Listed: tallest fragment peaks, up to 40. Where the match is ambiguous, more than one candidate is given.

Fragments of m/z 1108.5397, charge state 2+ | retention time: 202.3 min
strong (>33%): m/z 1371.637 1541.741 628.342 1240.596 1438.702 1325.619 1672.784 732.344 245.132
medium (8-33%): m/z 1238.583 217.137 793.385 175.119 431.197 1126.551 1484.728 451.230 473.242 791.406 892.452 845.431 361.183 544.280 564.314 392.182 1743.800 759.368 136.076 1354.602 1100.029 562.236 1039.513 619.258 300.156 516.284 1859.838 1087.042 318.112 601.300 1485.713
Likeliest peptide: GISSKAMGIMNSFVNDIFER (confidence 0.90)
Modified residues: none
Elemental formula: C96H154N26O30S2
Calculated monoisotopic mass: 2215.0766 Da
Precursor error: -5.3 ppm
Intensity explained: 50%
Cleavages seen: 12 of 19
Neutral mass: 2215.065 Da
Annotation:
175.119	y1
217.137	int. IM-CO
245.132	int. IM
451.230	y3
564.314	y4
793.385	y6
892.452	y7
1039.513	y8
1100.029	prec-NH3++
1126.551	y9
1240.596	y10
1354.602	y11-NH3
1371.637	y11
1484.728	y12
1541.741	y13
1672.784	y14

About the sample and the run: The sample under study is from Homo sapiens. The sample: material: cells; strain: 143B.TK- and its rho0 derivative (mixed); method: SILAC labelling, Q Exactive; silac mix: rho0 cells versus parental 143B.TK- cells. Acquired with HCD fragmentation.